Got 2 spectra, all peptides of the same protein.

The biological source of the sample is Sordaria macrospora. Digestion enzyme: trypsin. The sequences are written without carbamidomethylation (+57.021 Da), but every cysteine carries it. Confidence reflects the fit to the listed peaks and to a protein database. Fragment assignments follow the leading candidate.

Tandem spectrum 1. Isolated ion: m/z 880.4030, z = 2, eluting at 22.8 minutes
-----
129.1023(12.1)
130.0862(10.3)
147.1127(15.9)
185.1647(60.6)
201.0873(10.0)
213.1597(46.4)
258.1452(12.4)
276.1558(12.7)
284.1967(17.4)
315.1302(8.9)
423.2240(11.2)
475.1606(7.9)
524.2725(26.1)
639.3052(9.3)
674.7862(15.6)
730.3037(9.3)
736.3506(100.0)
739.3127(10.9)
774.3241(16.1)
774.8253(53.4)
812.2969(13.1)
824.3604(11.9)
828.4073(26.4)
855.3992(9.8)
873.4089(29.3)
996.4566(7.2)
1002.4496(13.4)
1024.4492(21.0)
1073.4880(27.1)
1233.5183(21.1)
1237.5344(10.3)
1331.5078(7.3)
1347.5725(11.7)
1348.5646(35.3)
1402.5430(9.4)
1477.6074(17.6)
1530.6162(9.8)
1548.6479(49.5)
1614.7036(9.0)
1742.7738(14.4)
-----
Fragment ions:
- 147.1127: y1 +K
- 276.1558: y2 +E
- 423.2240: y3 +F
- 524.2725: y4 +T
- 736.3506: y6 +PD
- 873.4089: y7 +H
- 1002.4496: y8 +E
- 1073.4880: y9 +A
- 1233.5183: y10 +C
- 1347.5725: y11 +N
- 774.3241: y13^2 +AE
- 213.1597: b2 +LV
- 284.1967: b3 +A
- 1024.4492: b9
- 129.1023: y1-H2O
- 130.0862: y1-NH3
- 258.1452: y2-H2O
- 855.3992: y7-H2O
- 1530.6162: y13-NH3
- 185.1647: a2
- 996.4566: a9
- 201.0873: int(AE)
- 315.1302: int(AEN)
- 475.1606: int(AENC)
Ranking:
1. LVAENCAEHPDTFEK (secure, 99%)

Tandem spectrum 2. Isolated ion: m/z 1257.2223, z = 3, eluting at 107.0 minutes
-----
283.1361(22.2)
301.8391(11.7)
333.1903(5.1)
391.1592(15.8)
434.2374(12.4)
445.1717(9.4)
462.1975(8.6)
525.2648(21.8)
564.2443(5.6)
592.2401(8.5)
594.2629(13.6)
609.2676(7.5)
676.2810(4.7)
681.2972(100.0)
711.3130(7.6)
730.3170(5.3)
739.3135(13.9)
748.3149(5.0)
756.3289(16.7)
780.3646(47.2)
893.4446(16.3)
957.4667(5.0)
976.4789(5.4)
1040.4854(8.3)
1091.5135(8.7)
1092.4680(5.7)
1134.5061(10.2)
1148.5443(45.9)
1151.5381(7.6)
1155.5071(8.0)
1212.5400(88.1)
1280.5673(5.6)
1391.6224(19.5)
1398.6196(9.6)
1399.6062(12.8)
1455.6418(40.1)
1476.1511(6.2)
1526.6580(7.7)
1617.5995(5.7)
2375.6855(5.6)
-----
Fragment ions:
- 333.1903: y3 +SAR
- 434.2374: y4 +T
- 594.2629: y5 +C
- 681.2972: y6 +S
- 780.3646: y7 +V
- 893.4446: y8 +I
- 1040.4854: y9 +M[Oxidation]
- 1155.5071: y10 +D
- 1212.5400: y11 +G
- 1398.6196: y12 +W
- 1455.6418: y13 +G
- 1526.6580: y14 +A
- 462.1975: b4
- 609.2676: b5 +F
- 756.3289: b6 +F
- 1151.5381: b10
- 1091.5135: y10-CH4SO
- 445.1717: b4-NH3
- 592.2401: b5-NH3
- 739.3135: b6-NH3
- 1134.5061: b10-NH3
- 391.1592: int(NEF)
- 525.2648: int(PGQIE)
- 564.2443: int(TFWE)
Ranking:
1. FANEFFPGQIEPSTFWEESAGWGDM[Oxidation]IVSCTSAR (secure, 99%)

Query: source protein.
Glycerol-3-phosphate dehydrogenase [NAD(+)] (SMACR_01427, A0A8S8ZVL7).

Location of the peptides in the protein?
LVAENCAEHPDTFEK (148-162), FANEFFPGQIEPSTFWEESAGWGDMIVSCTSAR (420-452).

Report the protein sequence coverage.
Covered residues: 48/526 (9%).